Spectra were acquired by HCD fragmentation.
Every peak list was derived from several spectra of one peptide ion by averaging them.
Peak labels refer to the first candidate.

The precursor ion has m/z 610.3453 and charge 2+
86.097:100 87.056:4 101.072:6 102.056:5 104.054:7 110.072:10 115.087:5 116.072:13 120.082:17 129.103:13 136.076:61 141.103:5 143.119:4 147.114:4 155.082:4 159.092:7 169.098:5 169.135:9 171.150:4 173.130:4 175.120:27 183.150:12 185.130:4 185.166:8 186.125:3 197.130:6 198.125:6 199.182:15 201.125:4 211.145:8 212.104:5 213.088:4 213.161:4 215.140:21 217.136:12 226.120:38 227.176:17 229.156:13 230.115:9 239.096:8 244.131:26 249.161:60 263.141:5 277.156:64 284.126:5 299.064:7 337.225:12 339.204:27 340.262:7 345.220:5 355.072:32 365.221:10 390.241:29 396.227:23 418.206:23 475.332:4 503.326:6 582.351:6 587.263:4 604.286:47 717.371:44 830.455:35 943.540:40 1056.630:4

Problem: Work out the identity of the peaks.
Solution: y1 (175.12), y4 (418.21), y5 (604.29), y6 (717.37), y7 (830.46), y8 (943.54), y9 (1056.63), b2 (277.16), b3 (390.24), b4 (503.33), y5-NH3 (587.26), a2 (249.16), a4 (475.33), internal-LL-CO (199.18), internal-LL (227.18), internal-LLL (340.26), immonium L/I (86.10), immonium Y (136.08), immonium W (159.09)

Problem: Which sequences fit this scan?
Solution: YLLLLWGADR (high)